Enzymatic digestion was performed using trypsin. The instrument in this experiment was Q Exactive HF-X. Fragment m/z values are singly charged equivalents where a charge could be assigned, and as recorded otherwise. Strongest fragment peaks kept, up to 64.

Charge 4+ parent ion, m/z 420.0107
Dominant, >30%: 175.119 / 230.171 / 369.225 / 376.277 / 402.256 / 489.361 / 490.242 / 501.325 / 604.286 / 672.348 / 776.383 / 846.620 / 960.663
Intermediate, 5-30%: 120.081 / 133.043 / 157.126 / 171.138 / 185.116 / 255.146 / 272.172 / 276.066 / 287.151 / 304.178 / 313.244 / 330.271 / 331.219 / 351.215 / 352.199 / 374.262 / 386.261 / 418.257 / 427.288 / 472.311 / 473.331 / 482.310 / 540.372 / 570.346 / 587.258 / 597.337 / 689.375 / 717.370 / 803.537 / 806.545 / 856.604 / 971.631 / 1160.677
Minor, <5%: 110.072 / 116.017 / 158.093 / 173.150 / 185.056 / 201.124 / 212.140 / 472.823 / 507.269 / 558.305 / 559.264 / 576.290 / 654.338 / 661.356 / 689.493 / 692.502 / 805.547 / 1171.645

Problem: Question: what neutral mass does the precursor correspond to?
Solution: 1676.014 Da, obtained as 4 × (m/z − 1.00728).

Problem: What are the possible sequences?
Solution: FRADNLNK[+229.1629]LK[+229.1629] [0.99]

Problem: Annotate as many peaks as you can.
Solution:
- y1, 376.28
- y2, 489.36
- y3, 846.62
- y4, 960.66
- b2, 304.18
- b4, 490.24
- b5, 604.29
- b6, 717.37
- b2-NH3, 287.15
- b5-NH3, 587.26
- b8-NH3, 1171.65
- a5, 576.29
- a6, 689.38
- immonium F, 120.08
- whole tag, 230.17

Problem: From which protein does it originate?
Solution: Serine--tRNA ligase, cytoplasmic (SARS1, P49591), residues 48 to 57.

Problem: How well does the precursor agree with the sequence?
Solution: The calculated m/z is 420.0108, so the error is -0.1 ppm.

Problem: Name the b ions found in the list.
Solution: b2, b4, b5 and b6.